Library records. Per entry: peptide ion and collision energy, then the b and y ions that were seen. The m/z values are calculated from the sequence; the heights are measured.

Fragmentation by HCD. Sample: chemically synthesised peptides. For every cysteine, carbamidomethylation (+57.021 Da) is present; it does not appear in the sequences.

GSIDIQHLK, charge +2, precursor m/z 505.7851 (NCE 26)
145.061 <9> <b2>
147.113 <9> <y1>
258.145 <3> <b3>
260.197 <8> <y2>
319.703 <2> <y5++>
373.172 <17> <b4>
377.216 <7> <y6++>
397.256 <14> <y3>
433.758 <44> <y7++>
477.274 <15> <y8++>
486.256 <3> <b5>
525.314 <20> <y4>
614.314 <1> <b6>
638.398 <29> <y5>
751.373 <7> <b7>
753.425 <100> <y6>
864.457 <8> <b8>
866.509 <18> <y7>

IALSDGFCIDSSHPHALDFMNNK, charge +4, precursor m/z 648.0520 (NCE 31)
147.113 <17> <y1>
185.128 <100> <b2>
261.156 <19> <y2>
298.213 <7> <b3>
375.199 <13> <y3>
385.245 <3> <b4>
500.271 <8> <b5>
506.239 <10> <y4>
545.261 <8> <y9++>
557.293 <9> <b6>
593.787 <20> <y10++>
629.282 <10> <y16+++>
653.308 <27> <y5>
662.317 <7> <y11++>
697.312 <4> <y18+++>
735.654 <6> <y19+++>
749.349 <31> <y13++>
764.665 <7> <y20+++>
768.334 <14> <y6>
806.862 <90> <y14++>
854.891 <10> <b16++>
863.404 <62> <y15++>
864.392 <22> <b8>
881.419 <13> <y7>
943.420 <62> <y16++>
952.456 <12> <y8>
1016.954 <6> <y17++>
1089.515 <6> <y9>
1102.978 <16> <y19++>
1146.494 <18> <y20++>
1186.567 <41> <y10>

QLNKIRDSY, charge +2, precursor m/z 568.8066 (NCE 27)
182.081 <22> <y1>
242.150 <21> <b2>
269.113 <10> <y2>
356.193 <6> <b3>
377.240 <4> <b6++>
391.214 <6> <y6++>
434.754 <15> <b7++>
448.235 <26> <y7++>
478.270 <24> <b8++>
504.777 <25> <y8++>
540.241 <38> <y4>
653.325 <51> <y5>
781.420 <30> <y6>
895.463 <100> <y7>
1008.547 <10> <y8>

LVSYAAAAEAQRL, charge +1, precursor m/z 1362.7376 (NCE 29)
416.262 <6> <y3>
487.299 <29> <y4>
676.366 <6> <b7>
747.404 <7> <b8>
876.446 <10> <b9>
1231.643 <18> <b12>
1249.654 <100> <y12>

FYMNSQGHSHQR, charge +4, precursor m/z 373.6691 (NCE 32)
175.119 <56> <y1>
303.178 <33> <y2>
311.139 <33> <b2>
332.667 <30> <y5++>
361.178 <35> <y6++>
440.236 <49> <y3>
468.723 <9> <y8++>
525.745 <11> <y9++>
527.268 <100> <y4>
664.327 <7> <y5>
721.349 <28> <y6>

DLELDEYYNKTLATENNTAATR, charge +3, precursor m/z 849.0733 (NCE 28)
175.119 <9> <y1>
229.118 <85> <b2>
276.167 <10> <y2>
347.204 <16> <y3>
358.161 <100> <b3>
418.241 <20> <y4>
438.712 <3> <y8++>
471.245 <17> <b4>
489.236 <12> <y9++>
519.289 <22> <y5>
524.755 <3> <y10++>
586.272 <10> <b5>
633.331 <22> <y6>
642.293 <4> <b10++>
692.817 <6> <b11++>
695.868 <8> <y13++>
715.314 <12> <b6>
747.374 <56> <y7>
749.359 <5> <b12++>
752.889 <9> <y14++>
834.421 <15> <y15++>
876.417 <37> <y8>
878.378 <11> <b7>
915.953 <17> <y16++>
977.465 <54> <y9>
980.474 <16> <y17++>
1037.987 <39> <y18++>
1041.441 <4> <b8>
1048.502 <61> <y10>
1094.529 <27> <y19++>
1155.484 <3> <b9>
1159.051 <15> <y20++>
1161.586 <15> <y11>
1262.634 <15> <y12>
1283.579 <2> <b10>
1384.627 <13> <b11>
1390.729 <2> <y13>
1497.711 <5> <b12>
1568.748 <3> <b13>

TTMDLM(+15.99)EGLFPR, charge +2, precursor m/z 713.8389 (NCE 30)
203.103 <68> <b2>
272.172 <100> <y2>
419.240 <59> <y3>
433.215 <5> <y7++>
449.170 <29> <b4>
489.758 <10> <y8++>
532.324 <12> <y4>
562.254 <6> <b5>
589.346 <73> <y5>
612.791 <12> <y10++>
663.315 <4> <y11++>
709.290 <2> <b6>
718.388 <79> <y6>
865.424 <82> <y7>
895.354 <2> <b8>
978.508 <47> <y8>
1008.438 <2> <b9>
1093.535 <80> <y9>
1224.575 <56> <y10>
1325.623 <2> <y11>

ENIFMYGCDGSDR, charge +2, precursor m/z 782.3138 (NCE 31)
175.119 <22> <y1>
244.093 <81> <b2>
290.146 <2> <y2>
357.177 <36> <b3>
434.199 <38> <y4>
504.245 <6> <b4>
549.226 <7> <y5>
635.286 <2> <b5>
709.257 <10> <y6>
766.278 <76> <y7>
929.342 <100> <y8>
1060.382 <82> <y9>
1207.451 <80> <y10>
1320.535 <12> <y11>

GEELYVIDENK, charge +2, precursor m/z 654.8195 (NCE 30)
147.113 <8> <y1>
187.071 <85> <b2>
261.156 <17> <y2>
316.114 <88> <b3>
390.198 <12> <y3>
429.198 <22> <b4>
440.724 <2> <y7++>
505.225 <41> <y4>
592.261 <11> <b5>
618.309 <67> <y5>
626.309 <2> <y10++>
691.330 <6> <b6>
717.378 <83> <y6>
804.414 <3> <b7>
880.441 <100> <y7>
993.525 <29> <y8>
1122.568 <13> <y9>

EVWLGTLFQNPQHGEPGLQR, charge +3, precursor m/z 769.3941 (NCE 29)
175.119 <16> <y1>
229.118 <21> <b2>
303.178 <2> <y2>
415.198 <38> <b3>
511.262 <3> <y9++>
528.282 <9> <b4>
559.789 <14> <y10++>
570.336 <27> <y5>
585.303 <3> <b5>
616.810 <12> <y11++>
680.839 <6> <y12++>
686.351 <4> <b6>
699.378 <5> <y6>
754.374 <34> <y13++>
756.400 <17> <y7>
810.916 <19> <y14++>
861.440 <25> <y15++>
889.950 <100> <y16++>
893.459 <10> <y8>
946.492 <30> <y17++>
946.503 <30> <b8>
1039.532 <12> <y18++>
1118.570 <17> <y10>
1232.613 <6> <y11>

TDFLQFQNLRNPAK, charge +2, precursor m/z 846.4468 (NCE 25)
147.113 <12> <y1>
217.082 <8> <b2>
315.203 <27> <y3>
364.150 <40> <b3>
429.246 <16> <y4>
477.234 <10> <b4>
585.347 <14> <y5>
605.293 <12> <b5>
608.333 <19> <y10++>
664.875 <16> <y11++>
689.349 <12> <b11++>
738.410 <100> <y12++>
752.361 <10> <b6>
773.394 <9> <b13++>
812.474 <18> <y7>
940.532 <25> <y8>
1087.601 <35> <y9>
1215.659 <25> <y10>
1263.648 <8> <b10>
1377.691 <30> <b11>
1545.781 <9> <b13>